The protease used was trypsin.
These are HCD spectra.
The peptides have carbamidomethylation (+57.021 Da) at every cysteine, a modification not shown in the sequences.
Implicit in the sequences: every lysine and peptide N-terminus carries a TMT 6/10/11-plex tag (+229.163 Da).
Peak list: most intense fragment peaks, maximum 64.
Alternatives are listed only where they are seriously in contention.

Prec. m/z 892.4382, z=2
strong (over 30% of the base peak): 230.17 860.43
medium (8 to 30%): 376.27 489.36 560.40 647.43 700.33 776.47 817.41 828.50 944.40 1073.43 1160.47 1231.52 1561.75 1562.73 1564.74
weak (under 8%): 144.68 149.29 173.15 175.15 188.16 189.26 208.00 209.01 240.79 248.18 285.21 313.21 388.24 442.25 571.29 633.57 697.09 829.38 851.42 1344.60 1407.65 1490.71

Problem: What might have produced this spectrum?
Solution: M[Oxidation]EEEEDESALK [99%]

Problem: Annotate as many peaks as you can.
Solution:
cleaved tag: 230.17
y1+: 376.27
b2-CH4SO+: 442.25
y2+: 489.36
y3+: 560.40
b3-CH4SO+: 571.29
y4+: 647.43
b4-CH4SO+: 700.33
y5+: 776.47
precursor-CH4SO++: 860.43
b6-CH4SO+: 944.40
b8-CH4SO+: 1160.47
b10-CH4SO+: 1344.60
y10+: 1407.65